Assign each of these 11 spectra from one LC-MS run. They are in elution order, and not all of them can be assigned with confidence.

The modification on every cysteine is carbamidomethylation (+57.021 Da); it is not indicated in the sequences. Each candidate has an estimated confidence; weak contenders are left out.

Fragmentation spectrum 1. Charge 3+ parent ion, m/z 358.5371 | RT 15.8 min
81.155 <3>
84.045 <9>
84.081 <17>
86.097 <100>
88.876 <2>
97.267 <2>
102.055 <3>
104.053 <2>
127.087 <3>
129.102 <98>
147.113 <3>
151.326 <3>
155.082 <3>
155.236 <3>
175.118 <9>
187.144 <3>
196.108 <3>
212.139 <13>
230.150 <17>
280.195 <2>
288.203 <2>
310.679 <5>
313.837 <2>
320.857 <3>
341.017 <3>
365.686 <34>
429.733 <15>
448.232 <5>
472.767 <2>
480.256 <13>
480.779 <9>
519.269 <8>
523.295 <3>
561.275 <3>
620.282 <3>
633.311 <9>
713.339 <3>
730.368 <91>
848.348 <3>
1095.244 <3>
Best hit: LTKPNACIR at M+1 (0.99)
Protein match: STI1 domain-containing protein (PSYICH_LOCUS5181, A0A9P0CQ41); Organism: Psylliodes chrysocephalus; Order taken from the database: none
Fragment ions: 84.08 imm. K-NH3 | 86.10 imm. L/I | 175.12 y1 | 187.14 a2 | 212.14 int. TK-H2O | 230.15 int. TK | 288.20 y2 | 365.69 y6++ | 429.73 y7++ | 448.23 y3 | 480.26 y8++ | 519.27 y4 | 633.31 y5 | 713.34 y6-NH3 | 730.37 y6

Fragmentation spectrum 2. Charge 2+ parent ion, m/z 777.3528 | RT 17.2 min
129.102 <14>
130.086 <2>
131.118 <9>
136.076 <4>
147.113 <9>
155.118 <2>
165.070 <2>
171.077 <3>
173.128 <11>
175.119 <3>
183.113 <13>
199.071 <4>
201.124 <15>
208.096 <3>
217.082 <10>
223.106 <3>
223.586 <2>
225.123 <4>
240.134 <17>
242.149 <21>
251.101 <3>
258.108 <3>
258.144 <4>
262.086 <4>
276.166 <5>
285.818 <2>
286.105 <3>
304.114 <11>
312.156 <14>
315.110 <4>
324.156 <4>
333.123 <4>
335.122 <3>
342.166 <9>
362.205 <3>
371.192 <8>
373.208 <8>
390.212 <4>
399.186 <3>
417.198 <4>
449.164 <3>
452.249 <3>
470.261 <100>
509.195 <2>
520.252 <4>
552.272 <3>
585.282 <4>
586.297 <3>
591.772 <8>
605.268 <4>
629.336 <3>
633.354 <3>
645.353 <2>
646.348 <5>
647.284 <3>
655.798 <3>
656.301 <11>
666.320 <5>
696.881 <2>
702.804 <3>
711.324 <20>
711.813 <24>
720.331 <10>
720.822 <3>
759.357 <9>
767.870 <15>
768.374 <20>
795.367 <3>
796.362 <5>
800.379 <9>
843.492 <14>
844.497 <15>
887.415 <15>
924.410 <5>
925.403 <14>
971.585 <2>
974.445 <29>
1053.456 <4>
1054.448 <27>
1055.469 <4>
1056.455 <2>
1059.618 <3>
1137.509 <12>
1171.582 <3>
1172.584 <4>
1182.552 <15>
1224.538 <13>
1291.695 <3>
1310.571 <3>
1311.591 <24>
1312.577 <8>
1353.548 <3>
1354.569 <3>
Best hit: LSESYSSSQDPPEK (0.99)
Protein match: E1 ubiquitin-activating enzyme (PSYICH_LOCUS677, A0A9P0CED6); Organism: Psylliodes chrysocephalus; Peptide ends: one end was not made by the enzyme; Order taken from the database: L1-S2, S8-Q9, P12-E13
Fragment ions: 129.10 y1-H2O | 130.09 y1-NH3 | 136.08 imm. Y | 147.11 y1 | 173.13 a2 | 183.11 b2-H2O | 201.12 b2 | 258.14 y2-H2O | 286.11 int. SES-H2O | 304.11 int. SES | 312.16 b3-H2O | 324.16 int. PPE | 373.21 y3 | 399.19 b4-H2O | 417.20 b4 | 452.25 y4-H2O | 470.26 y4 | 585.28 y5 | 711.81 y13-H2O++ | 800.38 y7 | 887.42 y8 | 974.45 y9 | 1137.51 y10 | 1224.54 y11

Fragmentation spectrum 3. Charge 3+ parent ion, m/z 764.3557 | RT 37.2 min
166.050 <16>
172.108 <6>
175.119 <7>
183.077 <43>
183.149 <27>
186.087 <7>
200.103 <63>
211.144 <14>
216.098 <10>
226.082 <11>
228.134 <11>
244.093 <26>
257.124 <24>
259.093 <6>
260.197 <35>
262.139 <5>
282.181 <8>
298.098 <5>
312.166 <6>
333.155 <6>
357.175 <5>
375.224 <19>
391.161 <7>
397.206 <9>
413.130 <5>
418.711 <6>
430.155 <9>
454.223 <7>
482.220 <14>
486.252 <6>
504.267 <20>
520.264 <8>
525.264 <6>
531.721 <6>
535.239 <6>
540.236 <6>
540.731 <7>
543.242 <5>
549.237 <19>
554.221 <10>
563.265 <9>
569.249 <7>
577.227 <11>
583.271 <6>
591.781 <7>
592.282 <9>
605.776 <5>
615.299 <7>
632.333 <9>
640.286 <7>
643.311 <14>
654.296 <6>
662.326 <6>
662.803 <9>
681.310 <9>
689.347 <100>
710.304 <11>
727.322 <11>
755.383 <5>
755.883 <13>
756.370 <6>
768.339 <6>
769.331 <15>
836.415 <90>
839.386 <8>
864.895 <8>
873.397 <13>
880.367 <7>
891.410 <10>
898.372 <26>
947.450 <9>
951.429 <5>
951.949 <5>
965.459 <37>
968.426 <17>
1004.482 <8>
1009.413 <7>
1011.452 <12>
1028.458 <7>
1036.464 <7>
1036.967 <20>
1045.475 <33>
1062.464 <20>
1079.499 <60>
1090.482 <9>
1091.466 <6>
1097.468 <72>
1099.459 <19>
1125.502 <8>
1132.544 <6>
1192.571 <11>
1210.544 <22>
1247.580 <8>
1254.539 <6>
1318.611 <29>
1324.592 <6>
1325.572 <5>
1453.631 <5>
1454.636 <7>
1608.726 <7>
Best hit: AQGMGVHSAEEINEFGQEDLK at M+2 (0.99)
Protein match: Failed axon connections (PSYICH_LOCUS10171, A0A9P0D4A9); Organism: Psylliodes chrysocephalus; Order taken from the database: A1-Q2, M4-V6, L20-K21
Fragment ions: 172.11 a2 | 183.08 b2-NH3 | 186.09 int. QG | 200.10 b2 | 216.10 int. NE-CO | 226.08 int. NE-H2O | 228.13 int. IN | 244.09 int. NE | 257.12 b3 | 259.09 int. EE | 260.20 y2 | 333.16 int. FGQ | 357.18 int. EIN | 375.22 y3 | 391.16 int. NEF | 418.71 y7++ | 430.16 int. GQED | 486.25 y4-H2O | 504.27 y4 | 540.24 b11-H2O++ | 540.73 b11-NH3++ | 549.24 b11++ | 605.78 b12++ | 615.30 y5-NH3 | 632.33 y5 | 654.30 b13-NH3++ | 662.80 b13++ | 681.31 b7 | 689.35 y6 | 727.32 b14++ | 768.34 b8 | 836.42 y7 | 839.39 b9 | 864.90 y15-NH3++ | 873.40 y15++ | 947.45 y8-H2O | 965.46 y8 | 968.43 b10 | 1036.46 y19-H2O++ | 1036.97 y19-NH3++ | 1045.48 y19++ | 1062.46 y9-NH3 | 1079.50 y9 | 1097.47 b11 | 1192.57 y10 | 1210.54 b12 | 1324.59 b13 | 1453.63 b14 | 1454.64 b14 isotope | 1608.73 y14

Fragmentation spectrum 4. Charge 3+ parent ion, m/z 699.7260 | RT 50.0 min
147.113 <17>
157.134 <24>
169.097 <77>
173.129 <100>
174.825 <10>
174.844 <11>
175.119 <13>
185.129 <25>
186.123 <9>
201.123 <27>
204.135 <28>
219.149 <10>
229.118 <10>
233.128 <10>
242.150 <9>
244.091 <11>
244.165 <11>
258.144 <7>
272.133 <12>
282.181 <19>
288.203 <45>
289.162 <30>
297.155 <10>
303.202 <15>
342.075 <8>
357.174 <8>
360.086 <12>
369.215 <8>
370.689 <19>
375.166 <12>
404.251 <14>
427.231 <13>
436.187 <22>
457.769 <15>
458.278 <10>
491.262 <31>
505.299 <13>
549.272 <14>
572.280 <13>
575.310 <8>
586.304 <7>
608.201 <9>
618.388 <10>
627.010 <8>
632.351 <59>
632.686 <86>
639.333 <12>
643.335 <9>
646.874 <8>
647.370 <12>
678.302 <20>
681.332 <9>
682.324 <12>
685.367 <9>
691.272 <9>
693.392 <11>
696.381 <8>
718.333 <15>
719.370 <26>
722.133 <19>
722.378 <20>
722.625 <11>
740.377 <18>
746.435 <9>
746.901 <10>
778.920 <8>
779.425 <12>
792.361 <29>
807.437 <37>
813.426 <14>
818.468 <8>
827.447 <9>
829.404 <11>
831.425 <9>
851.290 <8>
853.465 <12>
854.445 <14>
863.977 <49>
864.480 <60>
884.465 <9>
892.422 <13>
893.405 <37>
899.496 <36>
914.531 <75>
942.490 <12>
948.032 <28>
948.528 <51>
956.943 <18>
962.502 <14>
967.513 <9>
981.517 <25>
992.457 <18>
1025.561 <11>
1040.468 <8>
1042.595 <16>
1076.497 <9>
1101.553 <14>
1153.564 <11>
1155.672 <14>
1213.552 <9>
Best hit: SLPALGYTHLQPAQLTTVGK at M+2 (0.99)
Protein match: Adenylosuccinate lyase (PSYICH_LOCUS4437, A0A9P0CN10); Organism: Psylliodes chrysocephalus; Order taken from the database: S1-L2, Y7-T8, P12-A13
Fragment ions: 147.11 y1 | 173.13 a2 | 186.12 y2-H2O | 201.12 b2 | 204.14 y2 | 242.15 int. ALG | 258.14 int. TVG | 282.18 int. LPA | 297.16 int. QPA | 303.20 y3 | 369.22 b4 | 404.25 y4 | 457.77 y9++ | 505.30 y5 | 618.39 y6 | 632.35 y18+++ | 632.69 y18+++ isotope | 646.87 y12++ | 647.37 y12++ isotope | 746.44 y7 | 778.92 y14++ | 779.43 y14++ isotope | 807.44 y15++ | 863.98 y16++ | 864.48 y16++ isotope | 899.50 y17++ | 914.53 y9 | 948.03 y18++ | 948.53 y18++ isotope | 1025.56 y10-NH3 | 1042.60 y10 | 1155.67 y11

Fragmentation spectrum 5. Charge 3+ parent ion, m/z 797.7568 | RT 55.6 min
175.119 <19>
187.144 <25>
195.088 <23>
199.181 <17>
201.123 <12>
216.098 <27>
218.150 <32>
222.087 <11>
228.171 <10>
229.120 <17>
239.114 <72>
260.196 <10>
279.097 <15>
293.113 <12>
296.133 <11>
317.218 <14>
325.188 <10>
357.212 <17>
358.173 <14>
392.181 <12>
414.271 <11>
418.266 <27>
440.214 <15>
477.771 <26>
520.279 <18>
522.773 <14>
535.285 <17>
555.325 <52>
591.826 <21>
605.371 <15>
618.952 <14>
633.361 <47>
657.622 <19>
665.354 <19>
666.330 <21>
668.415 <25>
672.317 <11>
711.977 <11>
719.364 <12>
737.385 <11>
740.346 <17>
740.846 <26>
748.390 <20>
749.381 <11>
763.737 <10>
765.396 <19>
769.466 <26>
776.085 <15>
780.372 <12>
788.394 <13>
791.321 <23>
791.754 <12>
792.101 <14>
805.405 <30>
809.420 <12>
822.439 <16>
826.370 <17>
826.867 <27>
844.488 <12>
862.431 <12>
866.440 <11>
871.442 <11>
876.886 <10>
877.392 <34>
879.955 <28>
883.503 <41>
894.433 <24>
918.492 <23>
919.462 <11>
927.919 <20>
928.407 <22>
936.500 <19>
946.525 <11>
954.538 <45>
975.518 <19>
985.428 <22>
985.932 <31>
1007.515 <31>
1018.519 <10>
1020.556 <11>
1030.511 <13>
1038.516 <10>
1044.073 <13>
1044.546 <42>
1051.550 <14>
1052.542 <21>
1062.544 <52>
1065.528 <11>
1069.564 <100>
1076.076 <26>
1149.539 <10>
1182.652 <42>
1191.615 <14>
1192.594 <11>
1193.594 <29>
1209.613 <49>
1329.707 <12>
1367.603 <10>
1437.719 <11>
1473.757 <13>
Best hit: KVEYIN[Deamidated]GLGSFLDANTIHTVAK (0.99)
Protein match: thioredoxin-disulfide reductase (NADPH) (PSYICH_LOCUS8574, A0A9P0GGZ1); Organism: Psylliodes chrysocephalus; Order taken from the database: K1-V2, A21-K22
Fragment ions: 201.12 y2-NH3 | 216.10 int. NT | 218.15 y2 | 228.17 b2 | 229.12 int. VE | 239.11 int. HT | 293.11 int. EY | 317.22 y3 | 357.21 b3 | 392.18 int. VEY | 418.27 y4 | 477.77 y9++ | 520.28 b4 | 522.77 b10-H2O++ | 535.29 y10++ | 555.33 y5 | 591.83 y11++ | 633.36 b5 | 665.35 y12++ | 668.42 y6 | 719.36 b13++ | 737.39 y14++ | 748.39 b6 | 769.47 y7 | 788.39 b7-NH3 | 791.75 p-H2O+++ | 805.41 b7 | 822.44 y16++ | 862.43 b16++ | 871.44 y17-NH3++ | 879.96 y17++ | 883.50 y8 | 918.49 b8 | 936.50 y18++ | 954.54 y9 | 975.52 b9 | 1044.55 b10-H2O | 1051.55 y10-H2O | 1052.54 y10-NH3 | 1062.54 b10 | 1069.56 y10 | 1182.65 y11 | 1191.62 b11-H2O | 1192.59 b11-NH3 | 1209.61 b11 | 1329.71 y12 | 1437.72 b13 | 1473.76 y14

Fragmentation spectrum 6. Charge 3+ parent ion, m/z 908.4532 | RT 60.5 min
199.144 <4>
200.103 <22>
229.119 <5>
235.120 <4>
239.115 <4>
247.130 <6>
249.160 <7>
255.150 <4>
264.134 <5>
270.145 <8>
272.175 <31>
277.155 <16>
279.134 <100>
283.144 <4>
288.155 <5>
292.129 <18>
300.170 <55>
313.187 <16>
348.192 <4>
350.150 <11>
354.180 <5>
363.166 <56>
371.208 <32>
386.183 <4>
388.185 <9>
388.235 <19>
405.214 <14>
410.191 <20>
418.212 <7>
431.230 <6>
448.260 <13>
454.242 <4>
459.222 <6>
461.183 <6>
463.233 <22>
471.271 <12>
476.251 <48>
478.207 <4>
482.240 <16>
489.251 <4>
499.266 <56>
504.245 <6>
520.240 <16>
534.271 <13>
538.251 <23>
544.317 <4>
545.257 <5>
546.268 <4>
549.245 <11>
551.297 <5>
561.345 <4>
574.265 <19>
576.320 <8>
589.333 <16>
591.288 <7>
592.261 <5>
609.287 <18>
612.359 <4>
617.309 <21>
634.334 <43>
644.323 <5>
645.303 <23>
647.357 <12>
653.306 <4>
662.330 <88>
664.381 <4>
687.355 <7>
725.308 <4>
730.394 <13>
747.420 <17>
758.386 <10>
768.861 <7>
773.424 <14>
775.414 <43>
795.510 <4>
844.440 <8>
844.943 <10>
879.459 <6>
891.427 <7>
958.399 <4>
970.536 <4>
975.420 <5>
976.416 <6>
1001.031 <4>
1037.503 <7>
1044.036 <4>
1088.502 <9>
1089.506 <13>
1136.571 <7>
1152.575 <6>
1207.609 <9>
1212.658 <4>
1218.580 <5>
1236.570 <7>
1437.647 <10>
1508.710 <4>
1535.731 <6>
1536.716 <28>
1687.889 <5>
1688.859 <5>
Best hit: SSLMGCSIEPDPHVLEAQTPEGLVR at M+1 (0.25); other (0.75)
Fragment ions: 270.15 b3-H2O | 288.16 b3 | 647.36 y12-H2O++ | 773.42 y14++ | 879.46 y16++ | 970.54 y9 | 1044.04 y19++ | 1152.58 y21++ | 1212.66 y11

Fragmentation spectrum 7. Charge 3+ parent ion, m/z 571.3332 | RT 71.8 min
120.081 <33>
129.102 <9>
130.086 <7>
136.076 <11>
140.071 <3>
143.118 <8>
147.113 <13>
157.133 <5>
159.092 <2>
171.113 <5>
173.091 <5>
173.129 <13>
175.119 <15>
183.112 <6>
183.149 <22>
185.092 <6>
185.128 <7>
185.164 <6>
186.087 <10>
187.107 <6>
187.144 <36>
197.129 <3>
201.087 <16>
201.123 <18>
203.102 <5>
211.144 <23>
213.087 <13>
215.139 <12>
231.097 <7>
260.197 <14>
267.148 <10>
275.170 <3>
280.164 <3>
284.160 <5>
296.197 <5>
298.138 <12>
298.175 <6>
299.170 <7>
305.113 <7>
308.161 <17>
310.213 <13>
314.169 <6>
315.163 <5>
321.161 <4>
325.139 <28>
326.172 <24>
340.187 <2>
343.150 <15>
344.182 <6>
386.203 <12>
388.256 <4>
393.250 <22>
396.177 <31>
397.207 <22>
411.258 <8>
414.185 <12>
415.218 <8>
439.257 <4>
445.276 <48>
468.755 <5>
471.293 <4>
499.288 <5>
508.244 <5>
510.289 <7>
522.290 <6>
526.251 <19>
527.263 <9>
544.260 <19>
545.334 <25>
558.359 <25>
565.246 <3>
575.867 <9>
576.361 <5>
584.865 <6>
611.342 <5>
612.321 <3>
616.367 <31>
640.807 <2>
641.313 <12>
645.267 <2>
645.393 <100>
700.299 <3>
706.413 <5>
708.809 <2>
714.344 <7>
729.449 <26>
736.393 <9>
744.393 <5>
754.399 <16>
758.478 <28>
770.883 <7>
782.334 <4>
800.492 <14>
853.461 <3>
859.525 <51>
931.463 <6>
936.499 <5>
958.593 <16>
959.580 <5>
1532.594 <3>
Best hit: ETIAEPLVTISLGQIK (0.99)
Protein match: Carboxylic ester hydrolase (PSYICH_LOCUS3171, A0A9P0CPX3); Organism: Psylliodes chrysocephalus; Peptide ends: one end was not made by the enzyme; Order taken from the database: E1-T2
Fragment ions: 129.10 y1-H2O | 130.09 y1-NH3 | 143.12 int. LG-CO | 147.11 y1 | 157.13 int. IA-CO | 171.11 int. LG | 173.09 int. AE-CO | 173.13 int. VT-CO | 183.11 int. VT-H2O | 183.15 int. PL-CO | 185.13 int. IA | 186.09 int. GQ | 187.14 int. TI-CO | 197.13 int. TI-H2O | 201.09 int. AE | 201.12 int. VT | 203.10 a2 | 211.14 int. PL | 213.09 b2-H2O | 215.14 int. TI | 231.10 b2 | 260.20 y2 | 298.14 int. AEP | 299.17 int. LGQ | 310.21 int. PLV | 314.17 int. IAE | 326.17 b3-H2O | 340.19 int. EPL | 344.18 b3 | 386.20 int. SLGQ | 388.26 y3 | 397.21 b4-H2O | 411.26 int. PLVT | 415.22 b4 | 439.26 int. EPLV | 445.28 y4 | 526.25 b5-H2O | 544.26 b5 | 558.36 y5 | 575.87 y11-H2O++ | 576.36 y11-NH3++ | 584.87 y11++ | 641.31 b6 | 645.39 y6 | 736.39 b7-H2O | 754.40 b7 | 758.48 y7 | 853.46 b8 | 859.53 y8 | 936.50 b9-H2O | 958.59 y9

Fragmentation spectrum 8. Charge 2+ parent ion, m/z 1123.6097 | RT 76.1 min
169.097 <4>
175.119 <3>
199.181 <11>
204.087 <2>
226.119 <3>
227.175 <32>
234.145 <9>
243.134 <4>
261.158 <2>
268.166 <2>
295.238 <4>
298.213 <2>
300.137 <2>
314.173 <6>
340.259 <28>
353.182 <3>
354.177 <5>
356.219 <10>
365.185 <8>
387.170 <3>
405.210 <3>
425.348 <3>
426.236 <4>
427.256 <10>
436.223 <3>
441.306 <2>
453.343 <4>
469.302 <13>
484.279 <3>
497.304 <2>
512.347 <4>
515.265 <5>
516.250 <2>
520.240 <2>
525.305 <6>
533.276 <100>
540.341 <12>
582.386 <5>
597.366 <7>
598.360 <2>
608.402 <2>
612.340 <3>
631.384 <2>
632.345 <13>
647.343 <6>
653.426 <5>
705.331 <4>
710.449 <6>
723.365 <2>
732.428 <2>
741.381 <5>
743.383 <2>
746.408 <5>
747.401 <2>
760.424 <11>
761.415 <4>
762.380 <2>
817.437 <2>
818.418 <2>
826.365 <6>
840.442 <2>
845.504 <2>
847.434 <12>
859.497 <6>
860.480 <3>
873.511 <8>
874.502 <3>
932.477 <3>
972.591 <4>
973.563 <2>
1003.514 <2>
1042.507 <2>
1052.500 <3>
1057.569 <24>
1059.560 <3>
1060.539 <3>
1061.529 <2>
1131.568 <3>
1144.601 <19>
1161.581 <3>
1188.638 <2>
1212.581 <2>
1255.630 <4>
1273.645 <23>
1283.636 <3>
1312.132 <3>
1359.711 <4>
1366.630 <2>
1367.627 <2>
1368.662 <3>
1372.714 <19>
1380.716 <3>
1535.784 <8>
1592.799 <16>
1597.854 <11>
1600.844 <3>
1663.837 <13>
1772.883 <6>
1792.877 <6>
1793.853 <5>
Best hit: ILLLEAGYVESPISQVPAMSK at M+1 (0.99)
Protein match: Glucose-methanol-choline oxidoreductase N-terminal domain-containing protein (PSYICH_LOCUS8790, A0A9P0GFY0); Organism: Psylliodes chrysocephalus; Order taken from the database: P12-I13, S14-Q15, S20-K21
Fragment ions: 169.10 int. PA | 199.18 a2 | 227.18 b2 | 234.15 y2 | 243.13 int. LE | 268.17 int. VPA | 300.14 int. PAM | 314.17 int. LEA | 340.26 b3 | 356.22 int. LLE | 365.19 y3 | 387.17 int. PAMS | 425.35 a4 | 426.24 int. PISQ | 427.26 int. LLEA | 436.22 y4 | 453.34 b4 | 469.30 int. LLLE | 515.27 y5-H2O | 516.25 y5-NH3 | 525.31 int. PISQV | 533.28 y5 | 582.39 b5 | 632.35 y6 | 653.43 b6 | 710.45 b7 | 847.43 y8 | 873.51 b8 | 1057.57 y10 | 1144.60 y11 | 1255.63 y12-H2O | 1273.65 y12 | 1372.71 y13 | 1535.78 y14 | 1592.80 y15 | 1663.84 y16 | 1792.88 y17

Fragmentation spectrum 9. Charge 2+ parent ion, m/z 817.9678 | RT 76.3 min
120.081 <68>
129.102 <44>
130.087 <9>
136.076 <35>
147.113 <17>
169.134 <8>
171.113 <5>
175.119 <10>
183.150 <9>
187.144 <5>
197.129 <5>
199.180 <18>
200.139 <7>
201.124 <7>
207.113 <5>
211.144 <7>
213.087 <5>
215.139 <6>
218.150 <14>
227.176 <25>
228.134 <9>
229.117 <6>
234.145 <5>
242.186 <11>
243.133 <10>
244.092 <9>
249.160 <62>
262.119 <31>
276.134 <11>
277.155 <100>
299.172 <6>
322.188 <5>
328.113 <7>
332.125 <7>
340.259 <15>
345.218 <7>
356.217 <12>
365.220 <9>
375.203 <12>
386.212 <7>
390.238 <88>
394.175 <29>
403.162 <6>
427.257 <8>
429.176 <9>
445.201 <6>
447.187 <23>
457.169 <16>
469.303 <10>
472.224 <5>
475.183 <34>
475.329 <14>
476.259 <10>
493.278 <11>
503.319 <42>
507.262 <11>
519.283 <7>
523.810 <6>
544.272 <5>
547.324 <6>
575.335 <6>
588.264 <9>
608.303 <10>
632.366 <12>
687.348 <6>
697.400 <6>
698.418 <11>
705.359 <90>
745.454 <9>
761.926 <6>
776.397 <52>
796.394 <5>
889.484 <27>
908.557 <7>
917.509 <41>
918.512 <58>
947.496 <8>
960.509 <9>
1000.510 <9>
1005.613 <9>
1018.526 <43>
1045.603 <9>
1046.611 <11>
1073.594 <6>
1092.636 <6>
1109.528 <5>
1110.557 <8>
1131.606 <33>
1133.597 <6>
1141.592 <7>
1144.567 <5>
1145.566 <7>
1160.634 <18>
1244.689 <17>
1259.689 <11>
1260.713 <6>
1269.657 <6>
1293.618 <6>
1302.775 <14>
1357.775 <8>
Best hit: YILLIEIAPTICSK at M+1 (0.99)
Protein match: Cysteine proteinase (PSYICH_LOCUS10992, A0A9P0D6J4); Organism: Psylliodes chrysocephalus; Order taken from the database: Y1-I2
Fragment ions: 129.10 y1-H2O | 130.09 y1-NH3 | 136.08 imm. Y | 147.11 y1 | 187.14 int. TI-CO | 197.13 int. TI-H2O | 199.18 int. IL-CO | 215.14 int. TI | 227.18 int. IL | 234.15 y2 | 243.13 int. IE | 249.16 a2 | 277.16 b2 | 340.26 int. ILL | 356.22 int. LIE | 390.24 b3 | 394.18 y3 | 427.26 int. IEIA | 469.30 int. LLIE | 472.22 int. PTIC | 475.33 a4 | 503.32 b4 | 507.26 y4 | 608.30 y5 | 687.35 y6-H2O | 705.36 y6 | 745.45 b6 | 776.40 y7 | 889.48 y8 | 1000.51 y9-H2O | 1018.53 y9 | 1131.61 y10 | 1244.69 y11 | 1357.78 y12

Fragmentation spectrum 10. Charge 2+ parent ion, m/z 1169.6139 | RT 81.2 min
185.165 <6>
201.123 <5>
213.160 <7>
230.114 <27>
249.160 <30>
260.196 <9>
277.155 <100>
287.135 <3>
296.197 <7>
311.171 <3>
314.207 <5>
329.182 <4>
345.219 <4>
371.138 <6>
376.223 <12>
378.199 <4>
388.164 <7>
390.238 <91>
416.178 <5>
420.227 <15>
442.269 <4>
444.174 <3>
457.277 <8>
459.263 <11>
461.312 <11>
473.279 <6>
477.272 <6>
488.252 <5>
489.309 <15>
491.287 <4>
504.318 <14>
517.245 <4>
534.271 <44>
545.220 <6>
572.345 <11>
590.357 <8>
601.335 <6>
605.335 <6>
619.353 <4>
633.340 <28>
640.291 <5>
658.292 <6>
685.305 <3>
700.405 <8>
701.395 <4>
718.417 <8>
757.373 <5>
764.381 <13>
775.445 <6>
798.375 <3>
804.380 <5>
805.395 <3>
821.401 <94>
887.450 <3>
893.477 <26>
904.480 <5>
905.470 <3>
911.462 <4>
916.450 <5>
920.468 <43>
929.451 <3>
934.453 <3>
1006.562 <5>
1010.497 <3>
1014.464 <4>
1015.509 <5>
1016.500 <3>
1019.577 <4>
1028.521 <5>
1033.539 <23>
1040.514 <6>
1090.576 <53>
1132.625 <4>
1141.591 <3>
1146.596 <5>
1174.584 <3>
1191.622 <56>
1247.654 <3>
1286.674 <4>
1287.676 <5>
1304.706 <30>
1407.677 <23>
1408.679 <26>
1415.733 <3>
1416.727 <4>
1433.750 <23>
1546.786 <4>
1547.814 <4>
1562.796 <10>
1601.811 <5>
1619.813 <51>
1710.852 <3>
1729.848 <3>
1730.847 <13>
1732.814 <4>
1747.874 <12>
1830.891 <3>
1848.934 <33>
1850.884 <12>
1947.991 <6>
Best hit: IYLVTQGEELTGLVGMVNCLK at M+1 (0.99)
Protein match: Fatty acid synthase (PSYICH_LOCUS15116, A0A9P0DBQ1); Organism: Psylliodes chrysocephalus; Order taken from the database: I1-Y2, G12-L13, L20-K21
Fragment ions: 185.17 int. LV-CO | 201.12 int. VT | 213.16 int. LV | 230.11 int. TQ | 249.16 a2 | 260.20 y2 | 277.16 b2 | 287.14 int. TQG | 296.20 int. LVT-H2O | 311.17 int. VTQ-H2O | 314.21 int. LVT | 329.18 int. VTQ | 376.22 int. YLV | 388.16 int. NCL | 390.24 b3 | 416.18 int. TQGE | 420.23 y3 | 442.27 int. LVTQ | 444.17 int. QGEE | 461.31 a4 | 477.27 int. YLVT | 489.31 b4 | 517.25 y4-NH3 | 534.27 y4 | 572.35 b5-H2O | 590.36 b5 | 633.34 y5 | 700.41 b6-H2O | 701.40 b6-NH3 | 718.42 b6 | 764.38 y6 | 775.45 b7 | 804.38 y7-NH3 | 821.40 y7 | 887.45 b8-NH3 | 904.48 b8 | 916.45 y17-NH3++ | 920.47 y8 | 1015.51 b9-H2O | 1016.50 b9-NH3 | 1090.58 y10 | 1146.60 b10 | 1191.62 y11 | 1247.65 b11 | 1286.67 b12-H2O | 1287.68 y12-NH3 | 1304.71 y12 | 1415.73 y13-H2O | 1416.73 y13-NH3 | 1433.75 y13 | 1562.80 y14 | 1601.81 y15-H2O | 1619.81 y15 | 1729.85 y16-H2O | 1730.85 y16-NH3 | 1747.87 y16 | 1848.93 y17 | 1947.99 y18

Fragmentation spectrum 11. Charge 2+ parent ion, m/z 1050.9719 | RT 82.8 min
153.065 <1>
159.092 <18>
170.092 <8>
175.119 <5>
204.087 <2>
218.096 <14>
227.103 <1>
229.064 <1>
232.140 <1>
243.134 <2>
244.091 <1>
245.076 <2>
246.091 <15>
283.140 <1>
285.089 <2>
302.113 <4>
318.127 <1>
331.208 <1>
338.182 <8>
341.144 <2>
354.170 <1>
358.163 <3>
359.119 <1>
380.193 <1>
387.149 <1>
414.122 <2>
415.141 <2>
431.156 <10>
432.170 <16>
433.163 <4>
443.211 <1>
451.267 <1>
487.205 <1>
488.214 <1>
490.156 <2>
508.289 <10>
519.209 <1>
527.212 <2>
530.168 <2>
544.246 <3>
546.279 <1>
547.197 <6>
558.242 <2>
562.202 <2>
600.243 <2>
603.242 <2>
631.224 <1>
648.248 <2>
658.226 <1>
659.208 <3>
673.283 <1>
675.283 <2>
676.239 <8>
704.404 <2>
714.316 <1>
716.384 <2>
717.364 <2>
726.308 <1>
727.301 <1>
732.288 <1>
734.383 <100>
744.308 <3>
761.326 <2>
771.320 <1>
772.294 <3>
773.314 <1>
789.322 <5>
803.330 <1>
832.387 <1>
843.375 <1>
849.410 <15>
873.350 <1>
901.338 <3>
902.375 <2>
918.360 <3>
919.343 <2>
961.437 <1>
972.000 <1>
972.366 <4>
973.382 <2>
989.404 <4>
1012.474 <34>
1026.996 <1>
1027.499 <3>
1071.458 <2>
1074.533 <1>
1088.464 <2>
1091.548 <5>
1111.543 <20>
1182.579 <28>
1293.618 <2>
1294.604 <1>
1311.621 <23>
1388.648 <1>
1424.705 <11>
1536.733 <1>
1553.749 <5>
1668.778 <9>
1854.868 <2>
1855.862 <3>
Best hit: NMWDELEAVYDPEGIYR at M+1 (0.99)
Protein match: Uncharacterized protein (PSYICH_LOCUS5190, A0A9P0CS76); Organism: Psylliodes chrysocephalus; Order taken from the database: N1-M2, P12-E13
Fragment ions: 159.09 imm. W | 175.12 y1 | 218.10 a2 | 227.10 int. PE | 229.06 b2-NH3 | 243.13 int. EL | 245.08 int. DE | 246.09 b2 | 302.11 int. WD | 318.13 int. MW | 338.18 y2 | 358.16 int. DEL | 415.14 b3-NH3 | 431.16 int. WDE | 432.17 b3 | 443.21 int. ELEA | 451.27 y3 | 487.21 int. DELE | 508.29 y4 | 530.17 b4-NH3 | 547.20 b4 | 648.25 a5 | 658.23 b5-H2O | 659.21 b5-NH3 | 676.24 b5 | 717.36 y6-NH3 | 734.38 y6 | 761.33 a6 | 771.32 b6-H2O | 772.29 b6-NH3 | 789.32 b6 | 832.39 y7-NH3 | 849.41 y7 | 901.34 b7-NH3 | 918.36 b7 | 989.40 b8 | 1012.47 y8 | 1088.46 b9 | 1111.54 y9 | 1182.58 y10 | 1293.62 y11-H2O | 1294.60 y11-NH3 | 1311.62 y11 | 1424.71 y12 | 1536.73 y13-NH3 | 1553.75 y13 | 1668.78 y14 | 1854.87 y15 | 1855.86 y15 isotope

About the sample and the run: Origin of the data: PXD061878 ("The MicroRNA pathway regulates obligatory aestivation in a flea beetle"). This sample is of Psylliodes chrysocephalus origin. Sample details: material: whole body, adult females (pool of 4). enzyme=trypsin. Instrument: Q Exactive, HCD.